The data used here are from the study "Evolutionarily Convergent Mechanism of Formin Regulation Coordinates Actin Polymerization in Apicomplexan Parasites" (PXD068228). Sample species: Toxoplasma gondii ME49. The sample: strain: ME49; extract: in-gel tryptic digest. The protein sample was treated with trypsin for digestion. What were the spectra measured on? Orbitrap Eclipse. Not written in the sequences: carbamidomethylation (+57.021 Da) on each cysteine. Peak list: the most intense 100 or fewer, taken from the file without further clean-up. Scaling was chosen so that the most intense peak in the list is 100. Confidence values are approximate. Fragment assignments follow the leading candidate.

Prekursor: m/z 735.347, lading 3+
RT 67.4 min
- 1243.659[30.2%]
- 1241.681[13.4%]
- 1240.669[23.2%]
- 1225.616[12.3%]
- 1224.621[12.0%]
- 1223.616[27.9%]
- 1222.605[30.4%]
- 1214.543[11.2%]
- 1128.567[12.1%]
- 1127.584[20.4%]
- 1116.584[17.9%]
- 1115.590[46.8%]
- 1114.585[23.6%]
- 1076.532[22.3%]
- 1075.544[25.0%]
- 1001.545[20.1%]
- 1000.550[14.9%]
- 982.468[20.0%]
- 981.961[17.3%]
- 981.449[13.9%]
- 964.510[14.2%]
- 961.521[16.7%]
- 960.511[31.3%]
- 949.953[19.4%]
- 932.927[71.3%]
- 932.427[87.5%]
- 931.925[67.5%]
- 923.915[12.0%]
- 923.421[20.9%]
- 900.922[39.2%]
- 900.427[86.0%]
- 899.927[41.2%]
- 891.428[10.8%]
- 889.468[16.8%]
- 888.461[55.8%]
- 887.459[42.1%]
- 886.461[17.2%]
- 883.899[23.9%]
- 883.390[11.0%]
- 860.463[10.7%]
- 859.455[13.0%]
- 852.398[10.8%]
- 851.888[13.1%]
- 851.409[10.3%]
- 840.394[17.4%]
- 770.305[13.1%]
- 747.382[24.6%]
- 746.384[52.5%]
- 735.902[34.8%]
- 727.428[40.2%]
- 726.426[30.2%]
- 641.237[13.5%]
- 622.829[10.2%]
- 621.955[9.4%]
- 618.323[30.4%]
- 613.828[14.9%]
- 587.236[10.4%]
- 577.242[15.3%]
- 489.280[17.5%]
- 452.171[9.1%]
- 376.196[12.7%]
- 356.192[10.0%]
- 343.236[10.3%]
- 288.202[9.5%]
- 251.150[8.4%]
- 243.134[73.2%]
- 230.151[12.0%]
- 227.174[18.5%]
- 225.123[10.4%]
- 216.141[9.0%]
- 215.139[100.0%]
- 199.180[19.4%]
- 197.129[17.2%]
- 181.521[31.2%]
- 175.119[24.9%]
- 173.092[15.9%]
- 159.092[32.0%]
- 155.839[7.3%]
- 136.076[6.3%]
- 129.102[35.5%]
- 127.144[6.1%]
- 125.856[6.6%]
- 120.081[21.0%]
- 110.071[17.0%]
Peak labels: 175.119 y1 +R, 376.196 y3 +NS, 489.280 y4 +L, 618.323 y5 +E, 746.384 y6 +Q, 859.455 y7 +I, 960.511 y8 +T, 1075.544 y9 +D, 1222.605 y10 +F, 883.390 y15++, 931.925 y16++ +P, 981.449 y17++ +V, 243.134 b2 +EI, 899.927 y16-CH4SO++, 923.421 y16-NH3++, 225.123 b2-H2O, 215.139 a2, 641.237 int. PSM(+15.99)DGH, 110.071 imm(H), 120.081 imm(F), 216.141 a2 isotope, 747.382 y6 isotope, 860.463 y7 isotope, 900.427 y16-CH4SO++ isotope, 900.922 y16-CH4SO++ 2nd isotope, 923.915 y16-NH3++ isotope, 932.427 y16++ isotope, 932.927 y16++ 2nd isotope, 961.521 y8 isotope, 1223.616 y10 isotope, 1224.621 y10 2nd isotope, 1225.616 y10 3rd isotope
Interpretation: EIVPSM(+15.99)DGHFDTIQELNSR - 99%
Calculated mass: 2203.0215 Da
Matched intensity: 51%
Bond coverage: 12 of 18
Order not fixed by the main ion series: E1-I2, S5-H9, N17-S18